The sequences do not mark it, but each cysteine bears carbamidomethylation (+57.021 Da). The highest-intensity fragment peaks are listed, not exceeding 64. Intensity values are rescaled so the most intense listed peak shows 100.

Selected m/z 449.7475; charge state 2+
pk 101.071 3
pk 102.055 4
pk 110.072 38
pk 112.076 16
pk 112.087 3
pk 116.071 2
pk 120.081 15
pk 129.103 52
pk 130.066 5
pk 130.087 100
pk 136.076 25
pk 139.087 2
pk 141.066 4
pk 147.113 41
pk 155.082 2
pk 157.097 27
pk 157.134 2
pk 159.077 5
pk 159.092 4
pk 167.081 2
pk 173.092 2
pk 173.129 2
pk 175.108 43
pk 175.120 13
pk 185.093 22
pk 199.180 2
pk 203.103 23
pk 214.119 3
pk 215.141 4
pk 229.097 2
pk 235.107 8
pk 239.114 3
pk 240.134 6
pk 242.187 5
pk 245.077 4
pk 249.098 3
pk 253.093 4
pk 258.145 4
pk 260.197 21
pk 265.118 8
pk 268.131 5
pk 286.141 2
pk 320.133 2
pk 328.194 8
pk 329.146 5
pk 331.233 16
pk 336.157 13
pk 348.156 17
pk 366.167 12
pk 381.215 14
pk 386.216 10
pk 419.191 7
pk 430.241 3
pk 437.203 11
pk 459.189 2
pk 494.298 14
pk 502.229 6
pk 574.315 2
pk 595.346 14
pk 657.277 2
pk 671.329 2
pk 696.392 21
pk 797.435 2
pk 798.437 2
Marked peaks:
y1 +K 147.113
y2 +L 260.197
y3 +A 331.233
y4 +Y 494.298
y5 +T 595.346
y6 +T 696.392
y7 +T 797.435
b2 +TT 203.103
y1-H2O 129.103
y1-NH3 130.087
y2-H2O 242.187
b2-H2O 185.093
b3-H2O 286.141
a2 175.108
int. YA 235.107
int. TY 265.118
int. TYA 336.157
int. TTY-H2O 348.156
int. TTY 366.167
int. TTYA 437.203
imm. Y 136.076
y7 iso1 798.437
Match: TTTTYALK (high)
Residues whose order the peaks leave open: none

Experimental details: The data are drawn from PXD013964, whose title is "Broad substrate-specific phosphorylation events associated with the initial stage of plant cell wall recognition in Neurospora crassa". The specimen is from Neurospora crassa. The sample: strain: FGSC 2489; genotype: wild type; medium: Vogel's salts, pre-grown on 2% sucrose; treatment: D-galacturonic acid + L-rhamnose; dose: 1 mM each; time: 2 minute. The peptides come from proteins digested with trypsin. Note that the instrument was Q Exactive.